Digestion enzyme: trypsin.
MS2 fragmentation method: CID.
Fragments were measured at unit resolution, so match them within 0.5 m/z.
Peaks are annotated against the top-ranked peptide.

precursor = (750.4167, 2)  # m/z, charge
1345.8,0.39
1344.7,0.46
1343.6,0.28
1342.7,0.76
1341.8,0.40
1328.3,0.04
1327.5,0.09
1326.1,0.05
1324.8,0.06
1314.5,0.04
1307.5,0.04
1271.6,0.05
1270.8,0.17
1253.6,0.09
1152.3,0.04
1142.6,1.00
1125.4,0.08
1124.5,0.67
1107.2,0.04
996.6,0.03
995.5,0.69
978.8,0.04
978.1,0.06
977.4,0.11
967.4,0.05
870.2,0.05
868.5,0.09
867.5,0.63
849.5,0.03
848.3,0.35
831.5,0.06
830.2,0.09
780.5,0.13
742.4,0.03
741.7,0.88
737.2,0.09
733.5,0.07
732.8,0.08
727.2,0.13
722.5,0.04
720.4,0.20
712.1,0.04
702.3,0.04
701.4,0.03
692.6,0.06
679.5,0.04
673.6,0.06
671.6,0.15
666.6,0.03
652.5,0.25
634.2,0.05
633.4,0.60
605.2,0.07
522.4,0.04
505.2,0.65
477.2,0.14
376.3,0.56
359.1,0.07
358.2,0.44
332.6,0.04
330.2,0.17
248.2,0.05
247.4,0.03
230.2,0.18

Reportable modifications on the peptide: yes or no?
Reportable modification: yes; a TMT 6/10/11-plex tag on the N-terminus and a TMT 6/10/11-plex tag on K8.

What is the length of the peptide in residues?
Its length is 8 residues.

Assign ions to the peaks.
y1 +K[TMT6plex] at 376.3, y3 +FE at 652.5, y4 +Q at 780.5, y5 +S at 867.5, y6 +Q at 995.5, y7 +F at 1142.6, b1 +[TMT6plex]-Q at 358.2, b3 +FQ at 633.4, b4 +S at 720.4, b5 +Q at 848.3, b7 +FE at 1124.5, b4-18 at 702.3, b6-18 at 977.4, a1 at 330.2, a2 at 477.2, a6 at 967.4, y2 or b2 at 505.2, prec-18(2+) at 741.7, b1+i at 359.1, b3+i at 634.2, y5+i at 868.5, y6+i at 996.6, b7+i at 1125.4

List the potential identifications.
1. [TMT6plex]-QFQSQFEK[TMT6plex]: very strong, 99%